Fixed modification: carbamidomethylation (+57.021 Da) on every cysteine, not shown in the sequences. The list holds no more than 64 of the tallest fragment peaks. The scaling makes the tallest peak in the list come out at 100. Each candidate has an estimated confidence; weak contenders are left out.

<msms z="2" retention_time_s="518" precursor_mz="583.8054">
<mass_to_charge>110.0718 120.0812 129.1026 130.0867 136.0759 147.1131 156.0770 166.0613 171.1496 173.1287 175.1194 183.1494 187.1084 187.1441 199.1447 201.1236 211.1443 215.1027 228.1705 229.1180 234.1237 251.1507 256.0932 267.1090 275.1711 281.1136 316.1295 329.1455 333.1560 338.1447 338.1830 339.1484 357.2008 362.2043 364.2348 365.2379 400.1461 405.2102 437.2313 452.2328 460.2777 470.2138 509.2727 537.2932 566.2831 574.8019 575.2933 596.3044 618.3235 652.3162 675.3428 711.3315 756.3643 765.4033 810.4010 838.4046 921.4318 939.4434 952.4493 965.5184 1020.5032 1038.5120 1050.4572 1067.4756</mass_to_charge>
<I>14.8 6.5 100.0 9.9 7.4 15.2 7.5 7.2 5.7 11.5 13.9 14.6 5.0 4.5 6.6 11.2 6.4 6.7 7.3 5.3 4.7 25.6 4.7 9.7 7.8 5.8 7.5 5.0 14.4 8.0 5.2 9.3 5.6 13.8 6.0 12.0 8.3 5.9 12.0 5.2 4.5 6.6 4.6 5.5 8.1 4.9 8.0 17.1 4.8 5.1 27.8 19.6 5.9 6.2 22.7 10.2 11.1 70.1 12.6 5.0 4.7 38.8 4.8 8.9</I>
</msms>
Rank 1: KVEVDSFSGAK - very high
Calculated mass: 1165.5979 Da; Error: -1.4 ppm; Explained intensity: 50%; Bonds covered: 9 of 10; Organism: Saccharomyces cerevisiae; Neutral mass: 1165.596 Da; Order not fixed by the main ion series: G9-A10
Annotated peaks: 129.1026 y1-H2O; 939.4434 y9; 1038.5120 y10; 810.4010 y8; 711.3315 y7; 596.3044 y6; 147.1131 y1; 362.2043 y4; 201.1236 y2-NH3; 921.4318 y9-H2O; 130.0867 y1-NH3; 575.2933 p-NH3++; 275.1711 y3; 228.1705 b2; 120.0812 immonium F; 211.1443 b2-NH3; 574.8019 p-H2O++; 1020.5032 b10; 509.2727 y5

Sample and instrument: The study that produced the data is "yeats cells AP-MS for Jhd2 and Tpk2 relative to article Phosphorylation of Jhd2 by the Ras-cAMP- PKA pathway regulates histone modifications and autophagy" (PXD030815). Sample: Saccharomyces cerevisiae. Conditions of this sample: material: affinity-purified protein complexes from cell lysate; medium: YPD rich medium; time: grown to OD600 1.0; extract: anti-FLAG or IgG bead affinity purification, on-bead trypsin digest. The digesting enzyme was trypsin. Measured on Q Exactive HF (HCD).